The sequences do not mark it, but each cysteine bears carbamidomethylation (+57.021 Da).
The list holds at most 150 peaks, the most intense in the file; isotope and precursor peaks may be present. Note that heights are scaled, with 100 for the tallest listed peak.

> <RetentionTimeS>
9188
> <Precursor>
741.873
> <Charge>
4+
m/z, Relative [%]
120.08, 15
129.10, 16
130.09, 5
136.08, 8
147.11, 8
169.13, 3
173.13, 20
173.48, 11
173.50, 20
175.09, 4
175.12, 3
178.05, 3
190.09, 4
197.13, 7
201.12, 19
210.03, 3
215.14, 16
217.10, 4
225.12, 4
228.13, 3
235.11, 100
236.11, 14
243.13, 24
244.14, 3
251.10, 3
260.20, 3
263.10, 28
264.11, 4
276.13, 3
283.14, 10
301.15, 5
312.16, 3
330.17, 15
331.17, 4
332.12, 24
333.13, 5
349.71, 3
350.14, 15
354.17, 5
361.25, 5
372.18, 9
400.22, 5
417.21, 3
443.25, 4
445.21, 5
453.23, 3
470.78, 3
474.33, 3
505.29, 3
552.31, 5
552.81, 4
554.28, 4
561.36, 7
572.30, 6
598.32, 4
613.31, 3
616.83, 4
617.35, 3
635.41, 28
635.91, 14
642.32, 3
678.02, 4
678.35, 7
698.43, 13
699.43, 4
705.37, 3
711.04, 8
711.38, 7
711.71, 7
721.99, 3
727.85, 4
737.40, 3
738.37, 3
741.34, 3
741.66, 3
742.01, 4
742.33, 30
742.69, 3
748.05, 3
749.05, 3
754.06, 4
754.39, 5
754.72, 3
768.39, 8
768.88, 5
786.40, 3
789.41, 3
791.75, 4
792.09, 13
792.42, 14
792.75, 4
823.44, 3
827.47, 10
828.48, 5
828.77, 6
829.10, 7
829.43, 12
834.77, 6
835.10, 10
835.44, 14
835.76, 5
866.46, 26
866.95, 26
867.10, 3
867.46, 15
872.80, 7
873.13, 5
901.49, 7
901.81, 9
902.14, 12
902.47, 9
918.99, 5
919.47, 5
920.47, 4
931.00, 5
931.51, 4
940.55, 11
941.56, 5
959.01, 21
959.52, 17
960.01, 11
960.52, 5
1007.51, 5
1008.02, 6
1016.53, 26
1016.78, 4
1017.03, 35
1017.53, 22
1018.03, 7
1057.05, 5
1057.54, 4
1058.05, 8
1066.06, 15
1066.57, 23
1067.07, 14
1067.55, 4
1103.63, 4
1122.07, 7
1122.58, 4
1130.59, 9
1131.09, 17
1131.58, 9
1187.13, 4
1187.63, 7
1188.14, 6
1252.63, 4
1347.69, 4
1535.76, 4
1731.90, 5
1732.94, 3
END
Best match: DFSLELEVN(+0.98)GKPVTSDEYLEHSLTLK - secure
Modified residues: deamidation on N9
Elemental formula: C132H206N30O47
Monoisotopic mass: 2963.4652 Da
Share of listed intensity explained: 71%
Bonds covered: 21 of 25
Species: Mus musculus
Measured neutral mass: 2963.463 Da
Fragment annotation:
  120.08 immonium F
  129.10 y1-H2O
  130.09 y1-NH3
  136.08 immonium Y
  147.11 y1
  169.13 int(PV-CO)
  173.13 int(SL-CO)
  197.13 int(PV)
  201.12 int(SL)
  215.14 int(LT)
  225.12 int(LE-H2O)
  235.11 a2
  236.11 a2 isotope
  243.13 int(LE)
  244.14 int(LE) isotope
  260.20 y2
  263.10 b2
  264.11 b2 isotope
  312.16 int(SLE-H2O)
  330.17 int(SLE)
  332.12 b3-H2O
  333.13 b3-H2O isotope
  349.71 y6++
  350.14 b3
  354.17 int(ELE-H2O)
  361.25 y3
  372.18 int(ELE)
  400.22 int(VN(+0.98)GK)
  443.25 int(SLEL)
  445.21 b4-H2O
  470.78 y8++
  474.33 y4
  552.31 y9++
  552.81 y9++ isotope
  561.36 y5
  616.83 y10++
  678.02 y18+++
  678.35 y18+++ isotope
  698.43 y6
  699.43 y6 isotope
  711.04 y19+++
  711.38 y19+++ isotope
  711.71 y19+++ 2nd isotope
  754.06 y20+++
  754.39 y20+++ isotope
  768.39 y13++
  768.88 y13++ isotope
  791.75 y21+++
  827.47 y7
  828.48 y7 isotope
  834.77 y22+++
  835.10 y22+++ isotope
  835.44 y22+++ 2nd isotope
  866.46 y15++
  866.95 y15++ isotope
  867.46 y15++ 2nd isotope
  901.49 y24+++
  940.55 y8
  941.56 y8 isotope
  959.01 y17++
  959.52 y17++ isotope
  960.01 y17++ 2nd isotope
  960.52 y17++ 3rd isotope
  1007.51 y18-H2O++
  1008.02 y18-H2O++ isotope
  1016.53 y18++
  1017.03 y18++ isotope
  1017.53 y18++ 2nd isotope
  1018.03 y18++ 3rd isotope
  1057.05 y19-H2O++
  1066.06 y19++
  1066.57 y19++ isotope
  1067.07 y19++ 2nd isotope
  1103.63 y9
  1122.07 y20-NH3++
  1122.58 y20-NH3++ isotope
  1130.59 y20++
  1131.09 y20++ isotope
  1131.58 y20++ 2nd isotope
  1187.13 y21++
  1187.63 y21++ isotope
  1188.14 y21++ 2nd isotope
  1347.69 y11
  1535.76 y13
  1731.90 y15

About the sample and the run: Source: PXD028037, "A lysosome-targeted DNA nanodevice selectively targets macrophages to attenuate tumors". The biological source of the sample is Mus musculus. Proteins were proteolysed with trypsin. Fragmentation was carried out by HCD, with Orbitrap Fusion Lumos as the instrument.